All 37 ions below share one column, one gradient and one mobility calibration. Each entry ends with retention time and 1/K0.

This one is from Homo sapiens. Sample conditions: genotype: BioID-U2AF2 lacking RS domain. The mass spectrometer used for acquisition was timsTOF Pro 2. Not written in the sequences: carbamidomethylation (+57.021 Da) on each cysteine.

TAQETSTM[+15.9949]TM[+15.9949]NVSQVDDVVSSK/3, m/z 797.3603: 51.6 min, 1/K0 0.967
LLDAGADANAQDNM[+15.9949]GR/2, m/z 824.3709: 46.3 min, 1/K0 1.038
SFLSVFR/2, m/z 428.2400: 71.7 min, 1/K0 0.807
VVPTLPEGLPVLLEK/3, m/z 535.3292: 92.5 min, 1/K0 0.904
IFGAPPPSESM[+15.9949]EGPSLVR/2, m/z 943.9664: 65.7 min, 1/K0 1.132
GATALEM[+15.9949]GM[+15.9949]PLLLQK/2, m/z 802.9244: 64.6 min, 1/K0 1.065
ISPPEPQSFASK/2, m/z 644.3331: 53.1 min, 1/K0 0.972
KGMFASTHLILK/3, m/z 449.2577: 52.2 min, 1/K0 0.806
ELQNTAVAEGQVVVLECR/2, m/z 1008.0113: 68.7 min, 1/K0 1.180
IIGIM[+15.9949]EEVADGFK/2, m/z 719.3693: 72.2 min, 1/K0 1.018
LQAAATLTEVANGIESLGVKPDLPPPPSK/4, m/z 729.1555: 96.0 min, 1/K0 0.946
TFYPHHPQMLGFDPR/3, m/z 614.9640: 57.8 min, 1/K0 0.944
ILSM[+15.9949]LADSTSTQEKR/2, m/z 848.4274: 40.1 min, 1/K0 1.147
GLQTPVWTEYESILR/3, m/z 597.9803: 91.0 min, 1/K0 0.877
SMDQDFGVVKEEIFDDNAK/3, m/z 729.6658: 76.7 min, 1/K0 0.907
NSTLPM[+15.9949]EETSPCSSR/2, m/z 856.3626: 36.5 min, 1/K0 1.072
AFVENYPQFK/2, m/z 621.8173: 59.9 min, 1/K0 0.954
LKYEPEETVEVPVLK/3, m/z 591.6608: 67.0 min, 1/K0 0.925
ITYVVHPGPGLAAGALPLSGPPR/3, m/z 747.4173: 76.7 min, 1/K0 0.969
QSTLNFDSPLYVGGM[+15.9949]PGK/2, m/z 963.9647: 73.7 min, 1/K0 1.153
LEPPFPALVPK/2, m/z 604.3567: 79.7 min, 1/K0 0.918
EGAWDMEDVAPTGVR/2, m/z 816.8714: 69.1 min, 1/K0 1.067
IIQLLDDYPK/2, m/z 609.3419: 71.4 min, 1/K0 0.979
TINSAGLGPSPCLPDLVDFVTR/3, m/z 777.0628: 99.9 min, 1/K0 0.928
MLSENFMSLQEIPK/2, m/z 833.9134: 81.2 min, 1/K0 1.085
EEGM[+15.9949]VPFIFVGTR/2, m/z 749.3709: 81.2 min, 1/K0 1.017
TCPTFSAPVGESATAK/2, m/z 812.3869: 52.0 min, 1/K0 1.064
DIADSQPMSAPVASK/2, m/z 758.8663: 52.0 min, 1/K0 1.030
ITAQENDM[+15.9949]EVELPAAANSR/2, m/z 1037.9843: 55.5 min, 1/K0 1.179
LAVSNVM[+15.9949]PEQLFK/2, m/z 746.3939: 73.0 min, 1/K0 1.032
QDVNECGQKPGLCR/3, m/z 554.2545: 27.8 min, 1/K0 0.848
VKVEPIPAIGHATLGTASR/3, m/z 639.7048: 57.6 min, 1/K0 0.916
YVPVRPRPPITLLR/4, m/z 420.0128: 59.8 min, 1/K0 0.822
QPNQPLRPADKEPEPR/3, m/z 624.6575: 28.5 min, 1/K0 0.905
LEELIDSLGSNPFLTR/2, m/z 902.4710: 92.2 min, 1/K0 1.100
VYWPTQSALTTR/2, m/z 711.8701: 64.5 min, 1/K0 1.006
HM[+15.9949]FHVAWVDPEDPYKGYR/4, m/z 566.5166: 60.3 min, 1/K0 0.921